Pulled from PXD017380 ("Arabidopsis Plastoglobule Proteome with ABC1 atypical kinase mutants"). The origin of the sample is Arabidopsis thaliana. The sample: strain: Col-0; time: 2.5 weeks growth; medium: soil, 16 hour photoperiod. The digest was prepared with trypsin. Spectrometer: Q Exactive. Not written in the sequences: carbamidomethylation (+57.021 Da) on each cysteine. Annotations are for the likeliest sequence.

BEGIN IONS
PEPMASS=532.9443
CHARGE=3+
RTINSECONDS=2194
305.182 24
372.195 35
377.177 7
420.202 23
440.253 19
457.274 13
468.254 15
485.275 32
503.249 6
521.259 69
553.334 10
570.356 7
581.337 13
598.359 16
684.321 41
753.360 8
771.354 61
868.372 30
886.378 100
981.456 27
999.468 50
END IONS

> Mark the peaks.
- 305.182: y3
- 521.259: y5
- 684.321: y6
- 771.354: y7
- 886.378: y8
- 999.468: y9
- 372.195: b4
- 485.275: b5
- 598.359: b6
- 503.249: y5-H2O
- 377.177: y7-H2O++
- 868.372: y8-H2O
- 981.456: y9-H2O
- 468.254: b5-NH3
- 581.337: b6-NH3

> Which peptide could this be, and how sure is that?
GSNIIILDSYTDSAK (confidence 99%)

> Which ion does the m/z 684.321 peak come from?
The ion y6 gives the peak at m/z 684.321; it corresponds to the last 6 residues (YTDSAK), charge 1+.

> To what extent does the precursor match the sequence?
Using the theoretical m/z of 532.9420, one obtains an error of +4.3 ppm.

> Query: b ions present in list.
b4, b5 and b6.

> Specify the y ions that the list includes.
y3, y5, y6, y7, y8 and y9.